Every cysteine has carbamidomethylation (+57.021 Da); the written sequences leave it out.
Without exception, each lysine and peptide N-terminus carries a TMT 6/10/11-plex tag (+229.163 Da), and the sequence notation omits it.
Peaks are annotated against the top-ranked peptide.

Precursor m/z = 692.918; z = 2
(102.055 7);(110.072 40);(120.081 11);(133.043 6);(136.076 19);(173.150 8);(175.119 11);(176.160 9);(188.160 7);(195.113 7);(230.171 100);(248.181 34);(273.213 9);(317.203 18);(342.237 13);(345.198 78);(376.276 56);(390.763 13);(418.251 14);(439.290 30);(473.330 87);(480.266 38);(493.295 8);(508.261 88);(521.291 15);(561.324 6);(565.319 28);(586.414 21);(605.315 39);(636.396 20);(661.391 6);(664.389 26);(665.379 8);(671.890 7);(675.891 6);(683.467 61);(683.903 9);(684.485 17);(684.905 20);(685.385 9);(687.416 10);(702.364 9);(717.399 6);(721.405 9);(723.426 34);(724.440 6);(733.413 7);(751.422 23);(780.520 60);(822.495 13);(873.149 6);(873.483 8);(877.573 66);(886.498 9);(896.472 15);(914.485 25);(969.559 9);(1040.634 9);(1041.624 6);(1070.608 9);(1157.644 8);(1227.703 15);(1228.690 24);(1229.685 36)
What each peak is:
136.076  imm Y
195.113  internal PP
230.171  intact tag
317.203  a1
342.237  y4 2+
345.198  b1
376.276  y1
390.763  y5 2+
439.290  y6 2+
480.266  a2
508.261  b2
586.414  y3
605.315  b3
683.467  y4
702.364  b4
780.520  y5
877.573  y6
896.472  b6
1040.634  y7
Interpretation: DYPPPPLK (prob. 0.99)
Formula: C61[13C]8H107N11[15N]2O16
Theoretical neutral mass: 1383.8168 Da
Share of listed intensity explained: 52%
Source protein: RNA binding motif protein 6 (Rbm6, A0A8I6A326)
Species: Rattus norvegicus
Probably mixed in: STFVSYPK (2+, m/z 693.91): b2 418.251, y2 473.330, b3 565.319, y3 636.396, b4 664.389, y4 723.426, b5 751.422, y5 822.495, b6 914.485, y6 969.559, y7 1070.608

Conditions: The material is from Rattus norvegicus. Experimental condition: material: adenohypophysis; multiplexed conditions: negative control and GnRH (gonadorelin) treated. Protease used: trypsin. The peptide ions were fragmented by HCD; the mass spectrometer was Q Exactive HF.